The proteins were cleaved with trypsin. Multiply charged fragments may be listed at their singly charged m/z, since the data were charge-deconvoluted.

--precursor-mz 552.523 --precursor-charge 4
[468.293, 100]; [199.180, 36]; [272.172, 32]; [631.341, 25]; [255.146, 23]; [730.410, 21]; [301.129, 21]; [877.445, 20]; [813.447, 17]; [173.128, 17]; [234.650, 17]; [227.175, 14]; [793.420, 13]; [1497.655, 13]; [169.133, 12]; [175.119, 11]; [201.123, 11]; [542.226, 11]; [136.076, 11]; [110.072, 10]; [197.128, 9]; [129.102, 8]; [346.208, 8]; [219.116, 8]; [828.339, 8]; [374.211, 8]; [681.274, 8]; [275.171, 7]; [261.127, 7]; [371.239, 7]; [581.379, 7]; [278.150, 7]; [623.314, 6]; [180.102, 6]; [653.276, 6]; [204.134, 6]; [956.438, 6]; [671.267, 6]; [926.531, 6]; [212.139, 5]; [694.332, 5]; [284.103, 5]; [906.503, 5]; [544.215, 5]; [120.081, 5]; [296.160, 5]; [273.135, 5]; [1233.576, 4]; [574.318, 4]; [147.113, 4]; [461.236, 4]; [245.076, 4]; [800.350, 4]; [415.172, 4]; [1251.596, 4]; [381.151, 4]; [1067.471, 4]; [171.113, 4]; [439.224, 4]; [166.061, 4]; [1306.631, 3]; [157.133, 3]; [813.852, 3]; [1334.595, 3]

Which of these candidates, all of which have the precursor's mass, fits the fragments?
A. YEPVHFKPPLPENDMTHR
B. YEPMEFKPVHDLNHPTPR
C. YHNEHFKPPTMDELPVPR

YHNEHFKPPTMDELPVPR, choice C.

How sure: very high, 99%
Peaks accounted for: 110.072 (Imm-H), 120.081 (Imm-F), 136.076 (Imm-Y), 169.133 (internal PV-CO), 175.119 (y1), 197.128 (internal PV), 234.650 (y4^2), 245.076 (internal DE), 255.146 (y2-NH3), 272.172 (y2), 273.135 (a2), 278.150 (internal PPT-H2O), 296.160 (internal PPT), 301.129 (b2), 371.239 (y3), 381.151 (internal HNE), 415.172 (b3), 468.293 (y4), 542.226 (internal PPTMD), 544.215 (b4), 581.379 (y5), 653.276 (a5), 671.267 (internal PPTMDE), 681.274 (b5), 800.350 (a6), 813.852 (b13^2), 828.339 (b6), 956.438 (b7), 1233.576 (b10-H2O), 1251.596 (b10), 1497.655 (b12)